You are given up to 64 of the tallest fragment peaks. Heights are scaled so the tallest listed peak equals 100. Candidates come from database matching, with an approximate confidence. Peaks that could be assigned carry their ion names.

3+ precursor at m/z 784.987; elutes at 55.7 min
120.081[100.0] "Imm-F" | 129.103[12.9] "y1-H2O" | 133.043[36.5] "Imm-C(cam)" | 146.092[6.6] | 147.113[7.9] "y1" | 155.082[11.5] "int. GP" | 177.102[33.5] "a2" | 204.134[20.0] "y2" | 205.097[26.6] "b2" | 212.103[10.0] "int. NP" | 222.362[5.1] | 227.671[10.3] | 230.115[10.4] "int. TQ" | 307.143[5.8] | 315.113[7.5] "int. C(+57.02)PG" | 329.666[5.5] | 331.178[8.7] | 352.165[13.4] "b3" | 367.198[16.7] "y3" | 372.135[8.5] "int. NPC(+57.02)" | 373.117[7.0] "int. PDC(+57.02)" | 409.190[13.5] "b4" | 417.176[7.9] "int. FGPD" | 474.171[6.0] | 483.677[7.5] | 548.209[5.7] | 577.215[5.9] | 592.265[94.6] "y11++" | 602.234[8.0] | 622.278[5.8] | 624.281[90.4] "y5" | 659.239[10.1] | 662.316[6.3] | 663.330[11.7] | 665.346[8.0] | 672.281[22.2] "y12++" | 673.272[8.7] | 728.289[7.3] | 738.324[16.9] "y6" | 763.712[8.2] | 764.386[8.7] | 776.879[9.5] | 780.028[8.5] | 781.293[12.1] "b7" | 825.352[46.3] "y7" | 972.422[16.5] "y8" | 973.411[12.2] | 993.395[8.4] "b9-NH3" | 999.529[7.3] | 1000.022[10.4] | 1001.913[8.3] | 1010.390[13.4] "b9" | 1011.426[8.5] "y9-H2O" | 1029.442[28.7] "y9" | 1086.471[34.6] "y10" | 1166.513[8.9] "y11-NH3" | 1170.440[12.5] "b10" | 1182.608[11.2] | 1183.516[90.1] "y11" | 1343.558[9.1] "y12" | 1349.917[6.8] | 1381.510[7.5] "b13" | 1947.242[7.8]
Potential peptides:
1) GFFGPDC(+57.02)TQC(+57.02)PGGFSNPC(+57.02)YGK	secure, 99%
PTMs: carbamidomethylation on C7, carbamidomethylation on C10 and carbamidomethylation on C18
Theoretical neutral mass: 2351.9398 Da
Share of listed intensity explained: 79%
Bond coverage: 15 of 20
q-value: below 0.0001
Protein: Stabilin-1 (STAB1, Q9NY15)
Protein's organism: Homo sapiens
Measured neutral mass: 2351.939 Da
Residues whose order the peaks leave open: G1-F2, P5-C7, T8-Q9, P17-C18

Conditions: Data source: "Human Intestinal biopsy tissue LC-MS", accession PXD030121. Taxon: Homo sapiens. Sample conditions: material: colon biopsy tissue; clinical group: severe ulcerative colitis; treatment: none (no infliximab history). The digestion used trypsin. Acquired on Orbitrap Exploris 480 with HCD.